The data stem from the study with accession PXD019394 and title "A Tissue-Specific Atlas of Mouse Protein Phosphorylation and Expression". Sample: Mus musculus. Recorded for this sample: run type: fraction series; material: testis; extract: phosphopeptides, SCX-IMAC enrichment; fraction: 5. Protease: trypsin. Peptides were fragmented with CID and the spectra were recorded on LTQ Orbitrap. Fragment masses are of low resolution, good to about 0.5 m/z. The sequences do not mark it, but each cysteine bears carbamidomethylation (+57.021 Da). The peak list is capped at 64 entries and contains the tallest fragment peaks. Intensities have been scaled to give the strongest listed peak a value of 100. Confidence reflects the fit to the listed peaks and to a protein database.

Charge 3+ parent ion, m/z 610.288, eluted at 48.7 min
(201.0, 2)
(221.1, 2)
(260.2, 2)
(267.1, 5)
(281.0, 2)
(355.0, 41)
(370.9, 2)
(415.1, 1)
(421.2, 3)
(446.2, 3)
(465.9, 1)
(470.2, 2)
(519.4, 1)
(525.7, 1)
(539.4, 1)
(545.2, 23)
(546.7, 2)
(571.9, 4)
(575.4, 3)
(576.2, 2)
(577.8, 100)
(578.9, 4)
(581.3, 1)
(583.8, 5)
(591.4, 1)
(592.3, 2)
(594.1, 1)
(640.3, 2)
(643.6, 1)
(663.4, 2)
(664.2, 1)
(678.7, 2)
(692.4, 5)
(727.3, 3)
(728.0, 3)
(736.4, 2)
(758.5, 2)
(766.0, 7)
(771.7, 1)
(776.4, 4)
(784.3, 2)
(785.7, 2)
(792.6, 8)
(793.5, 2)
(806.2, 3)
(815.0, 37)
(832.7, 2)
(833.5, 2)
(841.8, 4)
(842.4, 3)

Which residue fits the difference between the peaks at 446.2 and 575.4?
Peak-to-peak difference 129.2; matches glutamate (E), residue mass 129.0.

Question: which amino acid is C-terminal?
K, that is, lysine.

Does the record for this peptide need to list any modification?
Yes. Mods: phosphorylation on S8 and phosphorylation on S9.

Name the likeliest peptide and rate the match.
TVLHVLES[Phospho]S[Phospho]QESVLK
Est. probability: 0.98
Runners-up: none

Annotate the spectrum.
p-H3PO4^3 577.8; y13^2 815.0; b7 792.6; y13-H3PO4^2 766.0; b11^2 692.4; y9^2 583.8; y4 446.2; y5 575.4; b6 663.4; b13-H3PO4^2 736.4; y12^2 758.5; b7 iso1 793.5

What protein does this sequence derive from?
HORMA domain-containing protein 1 (Hormad1, Q9D5T7), residues 367 to 381.